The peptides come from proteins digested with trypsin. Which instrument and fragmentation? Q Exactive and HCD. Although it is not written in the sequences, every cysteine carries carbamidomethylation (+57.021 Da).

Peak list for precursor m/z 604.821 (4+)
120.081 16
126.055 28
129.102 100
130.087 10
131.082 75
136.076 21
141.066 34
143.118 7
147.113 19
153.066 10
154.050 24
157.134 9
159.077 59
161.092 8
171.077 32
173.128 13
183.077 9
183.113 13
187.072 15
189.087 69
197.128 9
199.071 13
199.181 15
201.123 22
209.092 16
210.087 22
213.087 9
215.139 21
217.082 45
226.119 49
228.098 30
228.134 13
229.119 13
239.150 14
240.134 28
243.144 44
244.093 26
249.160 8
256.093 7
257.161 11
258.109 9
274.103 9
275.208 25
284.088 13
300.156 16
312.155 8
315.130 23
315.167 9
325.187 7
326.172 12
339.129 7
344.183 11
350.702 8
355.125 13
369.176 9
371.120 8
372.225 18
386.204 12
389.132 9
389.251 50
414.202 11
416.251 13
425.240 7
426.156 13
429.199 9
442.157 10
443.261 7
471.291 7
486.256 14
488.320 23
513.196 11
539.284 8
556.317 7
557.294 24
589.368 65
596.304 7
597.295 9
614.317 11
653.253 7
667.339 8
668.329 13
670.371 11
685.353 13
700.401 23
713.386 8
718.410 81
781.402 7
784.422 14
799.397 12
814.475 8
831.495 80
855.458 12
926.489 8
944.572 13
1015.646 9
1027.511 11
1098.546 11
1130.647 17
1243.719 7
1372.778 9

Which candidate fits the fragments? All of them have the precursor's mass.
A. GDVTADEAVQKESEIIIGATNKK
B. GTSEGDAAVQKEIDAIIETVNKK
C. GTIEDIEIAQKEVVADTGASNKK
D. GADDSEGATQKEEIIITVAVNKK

Result: B, GTSEGDAAVQKEIDAIIETVNKK. Matched fragment ions of the b and y series: 3 for A, 14 for B, 5 for C and 5 for D.

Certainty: 0.99
Marked peaks: 129.102 (y1-18); 130.087 (y1-17); 131.082 (a2); 141.066 (b2-18); 147.113 (y1); 159.077 (b2); 197.128 (y5(3+)); 228.098 (b3-18); 244.093 (internal GDA); 256.093 (internal SEG-18); 258.109 (internal DAA); 274.103 (internal SEG); 275.208 (y2); 300.156 (internal IDA); 315.130 (internal GDAA); 315.167 (internal TVN); 326.172 (internal IET-18); 344.183 (internal IET); 350.702 (y6-18(2+)); 372.225 (y3-17); 386.204 (internal QKE); 389.132 (internal SEGD); 389.251 (y3); 416.251 (y7(2+)); 429.199 (internal EIDA); 443.261 (internal TVNK); 471.291 (y4-17); 486.256 (internal KEID); 488.320 (y4); 589.368 (y5); 700.401 (y6-18); 718.410 (y6); 814.475 (y7-17); 831.495 (y7); 944.572 (y8); 1130.647 (y10); 1243.719 (y11); 1372.778 (y12)